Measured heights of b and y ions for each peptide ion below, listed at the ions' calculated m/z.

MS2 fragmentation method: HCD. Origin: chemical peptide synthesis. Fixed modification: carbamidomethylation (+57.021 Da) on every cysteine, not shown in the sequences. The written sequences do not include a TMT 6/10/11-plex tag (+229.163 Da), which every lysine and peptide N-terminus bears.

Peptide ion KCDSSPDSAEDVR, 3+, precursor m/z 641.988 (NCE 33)
mass=274.187;height=999 [y2]
mass=825.888;height=430 [b11(2+)]
mass=431.746;height=300 [b3(2+)]
mass=624.818;height=190 [b7(2+)]
mass=518.779;height=80 [b5(2+)]
mass=175.119;height=60 [y1]
mass=676.326;height=60 [y6]
mass=475.263;height=30 [b4(2+)]
mass=668.334;height=30 [b8(2+)]
mass=703.853;height=30 [b9(2+)]
mass=768.374;height=30 [b10(2+)]
mass=1062.470;height=30 [y10]
mass=389.214;height=20 [y3]
mass=888.406;height=20 [y8]
mass=294.218;height=10 [b1(2+)]
mass=374.233;height=10 [b2(2+)]
mass=444.707;height=10 [y8(2+)]
mass=875.422;height=10 [b12(2+)]

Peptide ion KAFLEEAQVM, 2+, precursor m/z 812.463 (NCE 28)
mass=688.403;height=999 [b8(2+)]
mass=737.937;height=480 [b9(2+)]
mass=624.374;height=210 [b7(2+)]
mass=588.855;height=130 [b6(2+)]
mass=524.334;height=50 [b5(2+)]
mass=249.127;height=40 [y2]
mass=1247.740;height=30 [b7]
mass=150.058;height=20 [y1]
mass=1047.660;height=20 [b5]
mass=1176.703;height=20 [b6]
mass=377.185;height=10 [y3]
mass=587.428;height=10 [b1]
mass=918.618;height=10 [b4]
mass=1375.799;height=10 [b8]

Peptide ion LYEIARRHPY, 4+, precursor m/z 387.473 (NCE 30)
mass=343.254;height=999 [b1]
mass=456.762;height=719 [y7(2+)]
mass=521.283;height=669 [y8(2+)]
mass=506.318;height=370 [b2]
mass=279.134;height=360 [y2]
mass=400.220;height=270 [y6(2+)]
mass=566.345;height=140 [b7(2+)]
mass=635.360;height=130 [b3]
mass=602.815;height=60 [y9(2+)]
mass=377.899;height=40 [b7(3+)]
mass=423.586;height=40 [b8(3+)]
mass=182.081;height=30 [y1]
mass=728.395;height=30 [y5]
mass=416.193;height=20 [y3]
mass=455.937;height=20 [b9(3+)]
mass=364.701;height=10 [y5(2+)]